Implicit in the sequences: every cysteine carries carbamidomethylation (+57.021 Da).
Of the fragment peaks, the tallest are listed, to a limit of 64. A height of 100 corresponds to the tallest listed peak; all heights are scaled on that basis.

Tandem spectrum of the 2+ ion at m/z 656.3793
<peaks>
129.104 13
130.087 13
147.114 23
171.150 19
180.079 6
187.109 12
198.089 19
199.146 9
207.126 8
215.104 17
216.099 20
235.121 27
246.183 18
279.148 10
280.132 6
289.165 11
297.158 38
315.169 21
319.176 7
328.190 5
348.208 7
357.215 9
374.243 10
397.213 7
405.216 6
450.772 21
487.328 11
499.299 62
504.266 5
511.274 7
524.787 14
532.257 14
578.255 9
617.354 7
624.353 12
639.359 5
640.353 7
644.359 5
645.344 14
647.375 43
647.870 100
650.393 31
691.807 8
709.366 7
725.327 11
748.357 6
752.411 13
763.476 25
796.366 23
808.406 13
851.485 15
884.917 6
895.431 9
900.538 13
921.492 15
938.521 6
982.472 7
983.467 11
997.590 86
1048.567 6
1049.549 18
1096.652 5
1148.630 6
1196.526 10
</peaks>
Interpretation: QSVPHIYIQVK
Assignment confidence: 99%
Other contenders: none
PTMs: none
Monoisotopic mass: 1310.7347 Da
Share of listed intensity explained: 76%
Organism: Homo sapiens
Peak assignments: y1-H2O = 129.104, y1-NH3 = 130.087, y1 = 147.114, int SV = 187.109, b2-H2O = 198.089, int PH-CO = 207.126, b2 = 216.099, int PH = 235.121, y2 = 246.183, b3-H2O = 297.158, b3 = 315.169, int PHI = 348.208, y3-NH3 = 357.215, y3 = 374.243, int YIQ = 405.216, y7^2 = 450.772, y4 = 487.328, y8^2 = 499.299, int PHIY = 511.274, b9-H2O^2 = 524.787, b5-NH3 = 532.257, int PHIYI = 624.353, b6-H2O = 644.359, b6-NH3 = 645.344, prec-H2O^2 = 647.375, prec-NH3^2 = 647.870, y5 = 650.393, int PHIYIQ = 752.411, y6 = 763.476, b7-NH3 = 808.406, y7 = 900.538, b8-NH3 = 921.492, b8 = 938.521, y8 = 997.590, b9-H2O = 1048.567, b9-NH3 = 1049.549, y9 = 1096.652

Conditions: Sample origin: Homo sapiens. Fragmentation by HCD.